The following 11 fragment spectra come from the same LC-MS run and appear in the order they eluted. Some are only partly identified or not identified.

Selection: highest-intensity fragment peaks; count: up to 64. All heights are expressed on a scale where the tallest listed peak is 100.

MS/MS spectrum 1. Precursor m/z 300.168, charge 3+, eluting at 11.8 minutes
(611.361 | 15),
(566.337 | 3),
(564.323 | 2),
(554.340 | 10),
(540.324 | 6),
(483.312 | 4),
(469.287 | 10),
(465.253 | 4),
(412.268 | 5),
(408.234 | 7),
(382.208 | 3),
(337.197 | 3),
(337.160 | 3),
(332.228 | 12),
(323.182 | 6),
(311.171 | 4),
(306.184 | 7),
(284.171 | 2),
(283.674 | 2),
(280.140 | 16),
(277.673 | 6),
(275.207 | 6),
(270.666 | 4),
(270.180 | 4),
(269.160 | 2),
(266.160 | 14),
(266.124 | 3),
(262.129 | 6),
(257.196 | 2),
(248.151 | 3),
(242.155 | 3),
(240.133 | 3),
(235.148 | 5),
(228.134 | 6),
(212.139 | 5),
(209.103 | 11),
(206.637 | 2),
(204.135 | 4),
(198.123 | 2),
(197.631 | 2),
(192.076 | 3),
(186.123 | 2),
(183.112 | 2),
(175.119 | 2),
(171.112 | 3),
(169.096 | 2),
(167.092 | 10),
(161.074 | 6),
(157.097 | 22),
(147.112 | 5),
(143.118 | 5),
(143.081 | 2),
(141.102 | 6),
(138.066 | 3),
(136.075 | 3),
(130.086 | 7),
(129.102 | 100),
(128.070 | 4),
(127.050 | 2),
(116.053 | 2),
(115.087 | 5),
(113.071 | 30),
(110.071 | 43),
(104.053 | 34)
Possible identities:
1. MGVAAH[+57.0215]KK - favoured, 70%
Precursor neutral mass: 897.482 Da
Annotated peaks:
ion	m/z
imm(M)	104.053
imm(H)	110.071
y1-H2O	129.102
y1-NH3	130.086
y1	147.112
a2	161.074
internal GVA	228.134
y3++	235.148
y2-H2O	257.196
y4++	270.666
y2	275.207
y5++	306.184
internal AAH[+57.0215]	337.160
internal AAH[+57.0215]K	465.253
y3	469.287
y4	540.324
y5	611.361

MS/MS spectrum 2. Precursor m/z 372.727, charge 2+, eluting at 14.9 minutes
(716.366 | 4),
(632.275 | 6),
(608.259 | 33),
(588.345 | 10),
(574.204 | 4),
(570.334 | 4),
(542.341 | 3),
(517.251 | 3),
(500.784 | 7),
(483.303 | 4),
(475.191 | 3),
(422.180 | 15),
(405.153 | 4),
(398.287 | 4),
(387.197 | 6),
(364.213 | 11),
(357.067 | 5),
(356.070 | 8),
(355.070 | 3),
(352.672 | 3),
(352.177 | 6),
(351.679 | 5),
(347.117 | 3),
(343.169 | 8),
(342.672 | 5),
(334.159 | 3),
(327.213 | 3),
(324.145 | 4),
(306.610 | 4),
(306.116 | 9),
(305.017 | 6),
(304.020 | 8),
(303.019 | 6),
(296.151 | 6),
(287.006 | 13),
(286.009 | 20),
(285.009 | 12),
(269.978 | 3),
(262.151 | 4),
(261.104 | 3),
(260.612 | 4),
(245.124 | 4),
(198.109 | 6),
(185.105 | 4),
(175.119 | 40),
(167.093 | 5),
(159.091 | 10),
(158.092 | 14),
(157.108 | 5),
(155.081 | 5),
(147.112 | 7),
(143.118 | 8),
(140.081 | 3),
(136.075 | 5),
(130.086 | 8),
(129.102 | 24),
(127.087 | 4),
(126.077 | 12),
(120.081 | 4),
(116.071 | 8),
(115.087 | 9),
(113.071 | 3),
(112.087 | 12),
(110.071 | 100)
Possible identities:
1. RGLVGSR - probable, 85%
Source protein: Mucin-5B (MUC5B, Q9HC84)
Precursor neutral mass: 743.439 Da
Annotated peaks:
ion	m/z
imm(R-NH3)	112.087
y1-H2O	157.108
y1-NH3	158.092
y1	175.119
y2-NH3	245.124
y2	262.151
b3	327.213
precursor-NH3++	364.213
b5	483.303
a6	542.341
b6	570.334
y6	588.345

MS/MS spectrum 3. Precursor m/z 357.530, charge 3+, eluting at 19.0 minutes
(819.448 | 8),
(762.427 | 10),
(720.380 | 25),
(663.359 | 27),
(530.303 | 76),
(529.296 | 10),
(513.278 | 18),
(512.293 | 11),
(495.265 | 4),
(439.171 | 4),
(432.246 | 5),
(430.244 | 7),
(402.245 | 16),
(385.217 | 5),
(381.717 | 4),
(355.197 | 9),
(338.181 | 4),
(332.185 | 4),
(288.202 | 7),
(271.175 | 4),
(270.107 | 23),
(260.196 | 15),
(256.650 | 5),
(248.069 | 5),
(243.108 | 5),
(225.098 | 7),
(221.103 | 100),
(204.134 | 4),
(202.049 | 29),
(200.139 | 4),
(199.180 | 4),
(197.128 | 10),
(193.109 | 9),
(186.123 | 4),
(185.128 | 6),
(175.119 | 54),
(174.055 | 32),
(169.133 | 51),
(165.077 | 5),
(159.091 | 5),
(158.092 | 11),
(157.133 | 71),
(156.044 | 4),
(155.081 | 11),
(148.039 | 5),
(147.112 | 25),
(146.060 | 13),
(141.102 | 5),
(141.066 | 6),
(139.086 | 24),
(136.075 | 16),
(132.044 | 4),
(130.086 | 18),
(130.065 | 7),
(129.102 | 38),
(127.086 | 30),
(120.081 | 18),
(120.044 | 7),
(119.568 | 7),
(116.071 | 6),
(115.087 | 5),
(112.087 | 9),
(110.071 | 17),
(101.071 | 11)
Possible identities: no confident match
Precursor neutral mass: 1069.568 Da

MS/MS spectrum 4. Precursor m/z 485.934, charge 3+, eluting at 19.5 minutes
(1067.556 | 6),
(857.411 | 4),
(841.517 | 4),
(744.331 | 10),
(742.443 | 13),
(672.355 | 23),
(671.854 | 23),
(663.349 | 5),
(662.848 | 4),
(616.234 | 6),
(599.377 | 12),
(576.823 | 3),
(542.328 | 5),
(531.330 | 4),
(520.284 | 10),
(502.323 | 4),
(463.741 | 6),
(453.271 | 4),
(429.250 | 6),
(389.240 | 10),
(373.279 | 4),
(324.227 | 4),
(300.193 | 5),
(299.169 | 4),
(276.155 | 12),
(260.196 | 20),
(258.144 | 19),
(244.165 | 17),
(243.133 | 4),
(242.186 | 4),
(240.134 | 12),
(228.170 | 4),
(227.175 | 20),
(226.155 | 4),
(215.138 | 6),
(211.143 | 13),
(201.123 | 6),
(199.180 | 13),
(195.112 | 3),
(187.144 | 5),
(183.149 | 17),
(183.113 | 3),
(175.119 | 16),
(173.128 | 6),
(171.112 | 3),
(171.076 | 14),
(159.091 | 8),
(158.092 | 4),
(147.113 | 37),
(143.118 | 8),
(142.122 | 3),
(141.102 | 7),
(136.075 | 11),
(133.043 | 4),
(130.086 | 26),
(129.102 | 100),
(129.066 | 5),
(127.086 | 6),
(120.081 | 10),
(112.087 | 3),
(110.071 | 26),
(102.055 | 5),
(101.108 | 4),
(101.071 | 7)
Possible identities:
1. [+42.0106]-QQLERQNKELK - outside chance, 35%
Precursor neutral mass: 1454.780 Da
Annotated peaks:
ion	m/z
imm(Q)	101.071
imm(K)	101.108
imm(E)	102.055
imm(R-NH3)	112.087
y1-H2O	129.102
y1-NH3	130.086
y1	147.113
b1	171.076
y2-H2O	242.186
y2	260.196
y3	389.240
b8	1067.556

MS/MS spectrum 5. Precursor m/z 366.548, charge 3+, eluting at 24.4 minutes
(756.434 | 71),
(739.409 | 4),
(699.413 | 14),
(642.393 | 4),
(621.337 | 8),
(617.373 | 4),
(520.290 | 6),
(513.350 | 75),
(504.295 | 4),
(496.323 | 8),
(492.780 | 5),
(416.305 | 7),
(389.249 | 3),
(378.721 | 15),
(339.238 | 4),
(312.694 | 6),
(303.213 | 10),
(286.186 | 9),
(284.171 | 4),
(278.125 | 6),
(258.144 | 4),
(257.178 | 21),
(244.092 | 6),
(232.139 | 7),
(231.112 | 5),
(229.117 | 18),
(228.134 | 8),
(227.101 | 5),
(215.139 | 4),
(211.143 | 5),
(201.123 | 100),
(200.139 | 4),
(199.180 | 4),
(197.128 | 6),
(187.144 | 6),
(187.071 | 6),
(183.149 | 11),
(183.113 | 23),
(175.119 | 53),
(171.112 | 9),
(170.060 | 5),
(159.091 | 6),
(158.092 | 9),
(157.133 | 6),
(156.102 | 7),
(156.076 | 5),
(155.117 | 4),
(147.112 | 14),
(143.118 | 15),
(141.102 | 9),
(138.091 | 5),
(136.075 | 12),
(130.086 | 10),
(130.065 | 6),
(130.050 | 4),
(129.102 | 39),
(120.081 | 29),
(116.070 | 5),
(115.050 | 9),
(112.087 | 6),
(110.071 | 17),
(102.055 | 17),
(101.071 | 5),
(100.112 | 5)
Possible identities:
1. VELGE[+57.0215]KPLR - favoured, 75%
Precursor neutral mass: 1096.622 Da
Annotated peaks:
ion	m/z
imm(E)	102.055
imm(R-NH3)	112.087
internal LG-CO	143.118
y1-NH3	158.092
internal LG	171.112
y1	175.119
internal PL-CO	183.149
a2	201.123
internal PL	211.143
b2	229.117
internal GE[+57.0215]	244.092
y4++	257.178
internal KPL	339.238
y6++	378.721
y4-NH3	496.323
y4	513.350
y5	699.413
y6-NH3	739.409
y6	756.434

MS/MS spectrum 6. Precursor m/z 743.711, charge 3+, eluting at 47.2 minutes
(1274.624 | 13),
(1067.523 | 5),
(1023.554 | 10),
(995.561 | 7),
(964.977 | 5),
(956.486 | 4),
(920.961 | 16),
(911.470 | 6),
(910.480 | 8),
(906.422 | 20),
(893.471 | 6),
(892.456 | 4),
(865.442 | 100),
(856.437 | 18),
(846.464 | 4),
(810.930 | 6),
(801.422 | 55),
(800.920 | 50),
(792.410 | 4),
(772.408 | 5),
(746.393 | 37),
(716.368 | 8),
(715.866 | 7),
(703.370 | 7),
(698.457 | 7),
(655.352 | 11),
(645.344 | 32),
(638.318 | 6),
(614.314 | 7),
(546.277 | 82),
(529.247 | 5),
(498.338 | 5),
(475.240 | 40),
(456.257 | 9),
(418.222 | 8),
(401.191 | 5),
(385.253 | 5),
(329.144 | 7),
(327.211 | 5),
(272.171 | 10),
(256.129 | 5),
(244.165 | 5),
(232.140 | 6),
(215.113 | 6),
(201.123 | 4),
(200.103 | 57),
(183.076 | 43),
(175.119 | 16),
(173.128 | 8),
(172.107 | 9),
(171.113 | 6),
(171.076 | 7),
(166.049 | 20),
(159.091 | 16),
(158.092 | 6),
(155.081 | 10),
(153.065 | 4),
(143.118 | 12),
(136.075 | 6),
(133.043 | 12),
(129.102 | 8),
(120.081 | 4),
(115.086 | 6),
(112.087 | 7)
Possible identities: unknown
Precursor neutral mass: 2228.111 Da

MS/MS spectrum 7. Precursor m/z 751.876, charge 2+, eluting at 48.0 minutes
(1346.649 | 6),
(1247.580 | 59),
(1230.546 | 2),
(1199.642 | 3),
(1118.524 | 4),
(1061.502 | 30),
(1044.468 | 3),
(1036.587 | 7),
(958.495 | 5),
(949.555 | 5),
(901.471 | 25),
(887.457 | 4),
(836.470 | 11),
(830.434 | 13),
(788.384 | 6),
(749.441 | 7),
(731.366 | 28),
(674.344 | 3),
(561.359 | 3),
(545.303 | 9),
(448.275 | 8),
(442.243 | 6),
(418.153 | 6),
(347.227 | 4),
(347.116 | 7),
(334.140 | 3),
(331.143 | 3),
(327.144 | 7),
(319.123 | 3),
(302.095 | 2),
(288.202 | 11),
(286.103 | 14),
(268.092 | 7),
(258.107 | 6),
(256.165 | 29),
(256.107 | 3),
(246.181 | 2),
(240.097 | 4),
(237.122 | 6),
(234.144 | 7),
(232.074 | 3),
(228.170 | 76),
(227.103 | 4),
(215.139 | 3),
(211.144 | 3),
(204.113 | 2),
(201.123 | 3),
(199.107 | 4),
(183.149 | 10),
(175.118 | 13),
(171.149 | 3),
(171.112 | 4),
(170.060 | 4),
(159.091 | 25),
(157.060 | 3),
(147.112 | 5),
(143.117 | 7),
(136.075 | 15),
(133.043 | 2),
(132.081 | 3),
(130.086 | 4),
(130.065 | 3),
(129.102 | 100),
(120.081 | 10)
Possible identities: unknown
Precursor neutral mass: 1501.737 Da

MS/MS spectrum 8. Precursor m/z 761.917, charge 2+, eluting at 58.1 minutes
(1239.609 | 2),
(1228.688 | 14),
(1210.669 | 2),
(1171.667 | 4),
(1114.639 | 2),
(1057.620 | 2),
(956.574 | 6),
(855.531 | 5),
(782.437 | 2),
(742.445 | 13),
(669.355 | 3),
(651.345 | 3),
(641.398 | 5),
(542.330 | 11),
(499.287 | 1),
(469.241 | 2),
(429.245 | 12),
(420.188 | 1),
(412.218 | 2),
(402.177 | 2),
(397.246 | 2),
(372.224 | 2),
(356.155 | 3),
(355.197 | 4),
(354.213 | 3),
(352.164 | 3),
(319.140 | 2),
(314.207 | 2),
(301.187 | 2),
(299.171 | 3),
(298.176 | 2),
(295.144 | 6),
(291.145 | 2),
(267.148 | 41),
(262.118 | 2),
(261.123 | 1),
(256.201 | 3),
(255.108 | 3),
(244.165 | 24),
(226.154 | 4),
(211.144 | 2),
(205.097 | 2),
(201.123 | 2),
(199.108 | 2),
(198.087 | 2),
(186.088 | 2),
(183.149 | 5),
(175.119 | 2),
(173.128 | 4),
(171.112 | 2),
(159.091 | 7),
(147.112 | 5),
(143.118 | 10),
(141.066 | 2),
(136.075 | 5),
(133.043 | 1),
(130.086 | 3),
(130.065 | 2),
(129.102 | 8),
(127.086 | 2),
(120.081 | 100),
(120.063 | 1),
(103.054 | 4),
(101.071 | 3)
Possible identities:
1. KGVSIAVSTGASLFW - outside chance, 35%
Precursor neutral mass: 1521.819 Da
Annotated peaks:
ion	m/z
imm(F)	120.081
imm(W)	159.091
y1	205.097
y2	352.164
b4-H2O	354.213
b4-NH3	355.197
b4	372.224
b8	742.445
b13	1171.667

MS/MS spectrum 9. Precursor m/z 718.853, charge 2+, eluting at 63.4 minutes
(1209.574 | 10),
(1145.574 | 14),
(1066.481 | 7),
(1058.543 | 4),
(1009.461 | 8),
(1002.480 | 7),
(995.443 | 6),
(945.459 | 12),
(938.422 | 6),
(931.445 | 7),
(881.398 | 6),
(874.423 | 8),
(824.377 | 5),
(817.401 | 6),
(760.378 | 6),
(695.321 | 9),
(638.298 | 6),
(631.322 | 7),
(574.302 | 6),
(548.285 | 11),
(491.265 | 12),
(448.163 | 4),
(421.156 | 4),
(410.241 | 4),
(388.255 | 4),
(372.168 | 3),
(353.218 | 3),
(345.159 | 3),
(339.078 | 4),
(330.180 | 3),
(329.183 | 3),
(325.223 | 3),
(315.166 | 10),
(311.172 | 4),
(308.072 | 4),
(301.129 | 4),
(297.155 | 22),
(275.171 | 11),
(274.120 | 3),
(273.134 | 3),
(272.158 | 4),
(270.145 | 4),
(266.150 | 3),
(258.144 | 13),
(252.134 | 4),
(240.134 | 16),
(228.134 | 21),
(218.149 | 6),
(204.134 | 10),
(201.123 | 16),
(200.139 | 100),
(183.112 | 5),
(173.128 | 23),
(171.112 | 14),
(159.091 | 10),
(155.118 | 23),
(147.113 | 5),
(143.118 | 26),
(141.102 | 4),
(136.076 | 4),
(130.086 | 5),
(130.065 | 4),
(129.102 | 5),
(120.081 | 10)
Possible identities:
1. [+57.0215]-GISLANWM[+15.9949]C[+57.0215]LAK - favoured, 70%
Precursor neutral mass: 1435.691 Da
Annotated peaks:
ion	m/z
y1-H2O	129.102
y1-NH3	130.086
y1	147.113
imm(W)	159.091
a2	200.139
y2-NH3	201.123
y2	218.149
b2	228.134
internal SLA	272.158
internal NW-CO	273.134
internal C[+57.0215]L	274.120
b3-H2O	297.155
internal NW	301.129
internal M[+15.9949]C[+57.0215]	308.072
b3	315.166
internal C[+57.0215]LA	345.159
internal ANW	372.168
b4-H2O	410.241
internal M[+15.9949]C[+57.0215]L	421.156
internal NWM[+15.9949]	448.163
y4	491.265
y5-CH4SO	574.302
y5	638.298
y6-CH4SO	760.378
y6	824.377
y7-CH4SO	874.423
y7	938.422
y8-CH4SO	945.459
y8	1009.461
y9-CH4SO	1058.543
y10-CH4SO	1145.574
y10	1209.574

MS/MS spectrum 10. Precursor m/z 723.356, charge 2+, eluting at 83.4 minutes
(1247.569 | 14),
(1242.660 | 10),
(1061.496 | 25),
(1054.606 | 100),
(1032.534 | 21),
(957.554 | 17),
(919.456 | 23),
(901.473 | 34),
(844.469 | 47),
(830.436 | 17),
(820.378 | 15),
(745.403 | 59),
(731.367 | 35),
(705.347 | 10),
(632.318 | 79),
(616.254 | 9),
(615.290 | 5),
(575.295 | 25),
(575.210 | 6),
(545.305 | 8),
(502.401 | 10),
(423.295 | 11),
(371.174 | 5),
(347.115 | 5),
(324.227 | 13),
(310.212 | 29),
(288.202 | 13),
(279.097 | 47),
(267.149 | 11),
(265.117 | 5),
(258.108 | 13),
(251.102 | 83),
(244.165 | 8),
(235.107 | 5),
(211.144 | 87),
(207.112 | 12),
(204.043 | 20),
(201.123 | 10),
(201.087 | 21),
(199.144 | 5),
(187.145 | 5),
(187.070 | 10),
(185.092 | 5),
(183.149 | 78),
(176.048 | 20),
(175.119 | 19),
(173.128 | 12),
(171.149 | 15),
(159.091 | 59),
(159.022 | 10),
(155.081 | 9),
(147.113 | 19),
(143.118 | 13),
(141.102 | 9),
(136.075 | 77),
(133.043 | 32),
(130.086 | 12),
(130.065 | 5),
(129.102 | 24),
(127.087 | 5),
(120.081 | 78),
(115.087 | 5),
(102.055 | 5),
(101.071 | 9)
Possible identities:
1. VVWC[+57.0215]AVGEQELR - probable, 90%
Precursor neutral mass: 1444.697 Da
Annotated peaks:
ion	m/z
imm(Q)	101.071
imm(E)	102.055
imm(C(cam))	133.043
imm(W)	159.091
a2	171.149
y1	175.119
b2	199.144
y2	288.202
y4	545.305
y10-H2O++	615.290
y6	731.367
y7	830.436
y8	901.473
y9	1061.496
y10	1247.569

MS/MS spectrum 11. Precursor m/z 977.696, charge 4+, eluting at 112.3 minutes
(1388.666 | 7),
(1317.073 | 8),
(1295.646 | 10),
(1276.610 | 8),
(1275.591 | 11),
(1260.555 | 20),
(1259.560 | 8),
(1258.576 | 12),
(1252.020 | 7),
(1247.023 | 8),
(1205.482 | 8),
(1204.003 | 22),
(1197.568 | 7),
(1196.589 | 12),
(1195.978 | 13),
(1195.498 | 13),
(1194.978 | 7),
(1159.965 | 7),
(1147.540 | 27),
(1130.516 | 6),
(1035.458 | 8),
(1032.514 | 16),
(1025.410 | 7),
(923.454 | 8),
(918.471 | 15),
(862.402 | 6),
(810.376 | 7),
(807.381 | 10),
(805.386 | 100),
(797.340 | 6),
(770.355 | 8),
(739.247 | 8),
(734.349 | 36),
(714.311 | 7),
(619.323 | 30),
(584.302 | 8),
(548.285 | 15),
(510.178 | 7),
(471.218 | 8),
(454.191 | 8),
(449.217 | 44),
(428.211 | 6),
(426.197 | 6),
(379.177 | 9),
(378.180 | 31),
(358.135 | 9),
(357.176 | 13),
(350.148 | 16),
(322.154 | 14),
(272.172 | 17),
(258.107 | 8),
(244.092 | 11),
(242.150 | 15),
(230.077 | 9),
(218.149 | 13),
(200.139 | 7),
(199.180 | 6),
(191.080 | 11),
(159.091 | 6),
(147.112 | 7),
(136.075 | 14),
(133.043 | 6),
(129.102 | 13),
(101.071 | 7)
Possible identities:
1. YWC[+57.0215]NDGKTPGAVNAC[+57.0215]H[+57.0215]LSC[+57.0215]SALLQDNIADAVAC[+57.0215]AK - uncertain, 60%
Precursor neutral mass: 3906.755 Da
Annotated peaks:
ion	m/z
imm(Q)	101.071
y1-H2O	129.102
imm(C(cam))	133.043
imm(Y)	136.075
y1	147.112
imm(W)	159.091
y2-H2O	200.139
y2	218.149
internal ND	230.077
internal LQ	242.150
internal QD	244.092
internal ADA	258.107
a2	322.154
b2	350.148
internal LQD	357.176
internal QDN	358.135
y3	378.180
y4	449.217
internal LQDN	471.218
b3	510.178
y5	548.285
y6	619.323
y7	734.349
b5	739.247
y8	805.386
y9	918.471
b8	1025.410
y10	1032.514
y11-NH3	1130.516
y11	1147.540
b20-NH3++	1159.965
b21-NH3++	1195.498
b21++	1204.003
b22-NH3++	1252.020
y12-NH3	1258.576
b22++	1260.555
y12	1275.591
b23++	1317.073
y13	1388.666

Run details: Species in the dataset: Mycobacterium tuberculosis and Homo sapiens. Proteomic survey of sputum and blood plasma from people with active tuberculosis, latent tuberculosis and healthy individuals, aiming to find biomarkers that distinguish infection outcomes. Sample conditions: extract: FASP tryptic digest. enzyme=trypsin. The mass spectrometer used was Q Exactive, with HCD as the fragmentation method.